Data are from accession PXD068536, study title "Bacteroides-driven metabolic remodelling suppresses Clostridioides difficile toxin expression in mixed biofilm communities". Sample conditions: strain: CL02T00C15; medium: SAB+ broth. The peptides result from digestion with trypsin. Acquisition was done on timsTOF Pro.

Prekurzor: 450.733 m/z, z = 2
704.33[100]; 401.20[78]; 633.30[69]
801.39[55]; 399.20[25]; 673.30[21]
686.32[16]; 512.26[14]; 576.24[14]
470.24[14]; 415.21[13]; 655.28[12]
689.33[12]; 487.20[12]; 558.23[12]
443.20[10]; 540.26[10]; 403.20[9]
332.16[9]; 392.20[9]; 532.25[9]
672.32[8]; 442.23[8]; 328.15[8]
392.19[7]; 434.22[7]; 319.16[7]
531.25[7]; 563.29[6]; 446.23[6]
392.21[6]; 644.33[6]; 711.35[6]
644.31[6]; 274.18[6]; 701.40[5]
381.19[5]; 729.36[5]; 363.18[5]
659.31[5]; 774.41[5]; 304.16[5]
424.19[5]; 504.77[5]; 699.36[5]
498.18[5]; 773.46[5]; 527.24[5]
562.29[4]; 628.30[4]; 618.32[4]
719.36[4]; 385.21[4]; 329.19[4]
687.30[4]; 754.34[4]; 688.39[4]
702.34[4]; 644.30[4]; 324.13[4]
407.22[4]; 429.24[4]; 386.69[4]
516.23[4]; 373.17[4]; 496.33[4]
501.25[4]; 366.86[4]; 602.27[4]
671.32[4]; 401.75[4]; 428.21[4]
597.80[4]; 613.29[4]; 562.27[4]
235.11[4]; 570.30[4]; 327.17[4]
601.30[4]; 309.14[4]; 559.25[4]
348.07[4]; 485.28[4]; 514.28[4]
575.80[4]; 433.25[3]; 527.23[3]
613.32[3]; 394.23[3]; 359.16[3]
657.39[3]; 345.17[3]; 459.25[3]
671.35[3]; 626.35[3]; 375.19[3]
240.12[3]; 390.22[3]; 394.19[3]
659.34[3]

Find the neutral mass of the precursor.
(m/z − 1.00728) × 2 = 899.451 Da.

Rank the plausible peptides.
VPAYAHDK (99%)

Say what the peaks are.
324.13 int(AHD), 332.16 int(PAY), 381.19 y3-H2O, 392.19 y7-H2O²⁺, 399.20 y3, 401.20 y7²⁺, 403.20 int(PAYA), 443.20 int(AYAH), 470.24 y4, 487.20 int(YAHD), 540.26 int(PAYAH), 633.30 y5, 655.28 int(PAYAHD), 686.32 y6-H2O, 704.33 y6, 801.39 y7